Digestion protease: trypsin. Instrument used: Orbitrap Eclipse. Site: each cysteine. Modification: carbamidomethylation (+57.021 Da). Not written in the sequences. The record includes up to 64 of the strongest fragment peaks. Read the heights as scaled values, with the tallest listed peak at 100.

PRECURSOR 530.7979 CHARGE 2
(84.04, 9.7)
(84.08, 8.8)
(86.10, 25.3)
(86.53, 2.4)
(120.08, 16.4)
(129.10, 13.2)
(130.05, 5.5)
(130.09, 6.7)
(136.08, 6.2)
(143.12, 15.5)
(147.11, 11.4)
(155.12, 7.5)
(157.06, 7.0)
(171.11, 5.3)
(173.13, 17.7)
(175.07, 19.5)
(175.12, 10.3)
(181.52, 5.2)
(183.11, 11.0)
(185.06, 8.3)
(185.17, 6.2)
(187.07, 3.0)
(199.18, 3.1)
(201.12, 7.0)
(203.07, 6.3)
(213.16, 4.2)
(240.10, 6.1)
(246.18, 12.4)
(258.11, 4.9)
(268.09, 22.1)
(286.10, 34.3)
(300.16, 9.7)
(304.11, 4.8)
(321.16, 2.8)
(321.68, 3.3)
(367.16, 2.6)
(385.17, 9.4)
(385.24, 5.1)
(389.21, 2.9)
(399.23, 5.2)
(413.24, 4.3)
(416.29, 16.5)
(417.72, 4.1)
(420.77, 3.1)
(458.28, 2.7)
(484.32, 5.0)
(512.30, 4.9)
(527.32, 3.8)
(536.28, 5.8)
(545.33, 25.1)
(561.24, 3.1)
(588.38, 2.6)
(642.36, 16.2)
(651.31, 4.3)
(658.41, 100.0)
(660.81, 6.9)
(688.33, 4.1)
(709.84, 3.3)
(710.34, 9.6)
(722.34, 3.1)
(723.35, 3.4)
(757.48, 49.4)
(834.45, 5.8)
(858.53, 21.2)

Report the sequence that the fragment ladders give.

Precursor record: m/z 530.7979 | charge 2+ | neutral mass 1059.581 Da.

y ions in order from the C-terminus, measured from water plus a proton (19.018):
y1 147.11: +128.09 = K
y2 246.18: +99.07 = V
y4 416.29: +170.11 = possibly A + V, or G + L/I
y5 545.33: +129.04 = E
y6 658.41: +113.08 = L/I
y7 757.48: +99.07 = V
y8 858.53: +101.05 = T
From: last y ion; to: whole peptide (MH+); difference: 202.06 = possibly A + M, or D + S

b series read N-terminus first; origin at a proton (1.007):
b2 203.07: +202.06 = possibly A + M, or D + S
b3 304.11: +101.04 = T

Together the steps give {202.06}TVLE{170.11}VK, with each open stretch written as its mass. Read L as L or I.

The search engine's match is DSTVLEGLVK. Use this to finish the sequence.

Gap 202.06 -> DS (202.059)
Gap 170.11 -> GL (170.106)
Calculated mass 1059.581 Da; observed 1059.581 Da.

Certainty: 99%
Peak labels: 658.41 y6; 757.48 y7; 286.10 b3-H2O; 86.10 imm(L/I); 545.33 y5; 858.53 y8; 175.07 a2; 173.13 TV-CO internal; 416.29 y4; 143.12 GL-CO internal; 129.10 y1-H2O; 246.18 y2; 147.11 y1; 183.11 TV-H2O internal; 300.16 LEG internal; 84.04 imm(E-H2O); 385.17 b4-H2O; 84.08 imm(K-NH3); 185.06 b2-H2O; 201.12 TV internal; 130.09 y1-NH3; 203.07 b2; 185.17 VL-CO internal; 171.11 GL internal; 399.23 VLEG internal; 304.11 b3; 413.24 LEGL internal; 213.16 VL internal; 527.32 y5-H2O; 420.77 y8-H2O++; 187.07 EG internal